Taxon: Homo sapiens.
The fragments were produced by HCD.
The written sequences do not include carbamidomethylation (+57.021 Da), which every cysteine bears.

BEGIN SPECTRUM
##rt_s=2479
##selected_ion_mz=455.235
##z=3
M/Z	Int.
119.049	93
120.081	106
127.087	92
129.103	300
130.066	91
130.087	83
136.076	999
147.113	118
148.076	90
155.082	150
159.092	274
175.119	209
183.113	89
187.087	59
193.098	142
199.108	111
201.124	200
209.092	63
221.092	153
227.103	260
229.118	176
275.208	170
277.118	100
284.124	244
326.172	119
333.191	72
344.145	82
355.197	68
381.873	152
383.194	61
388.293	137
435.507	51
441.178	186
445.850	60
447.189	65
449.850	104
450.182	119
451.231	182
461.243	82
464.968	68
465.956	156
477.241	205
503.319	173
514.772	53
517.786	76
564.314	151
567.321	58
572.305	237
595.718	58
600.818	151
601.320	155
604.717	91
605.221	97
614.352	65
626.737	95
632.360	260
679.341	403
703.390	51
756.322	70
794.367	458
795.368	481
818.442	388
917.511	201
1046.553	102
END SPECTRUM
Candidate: YGPEVWEDIKK (prob. 0.99)
PTMs: none
Molecular formula: C64H94N14O19
Matched intensity: 48%
Backbone bonds with an ion: 10 of 10
Species: Homo sapiens
Precursor neutral mass: 1362.683 Da
Residues the ladder does not order: none
Identified fragments: 136.08 Imm-Y, 818.44 y6, 129.10 y1-H2O, 159.09 Imm-W, 632.36 y5, 284.12 int(GPE), 572.31 y9²⁺, 917.51 y7, 503.32 y4, 275.21 y2, 601.32 y10²⁺+i, 221.09 b2, 381.87 y9³⁺, 600.82 y10²⁺, 193.10 a2, 388.29 y3, 326.17 int(PEV), 147.11 y1, 1046.55 y8, 130.09 y1-NH3, 756.32 int(PEVWED), 447.19 b4, 614.35 y5-H2O, 383.19 int(GPEV), 514.77 y8-H2O²⁺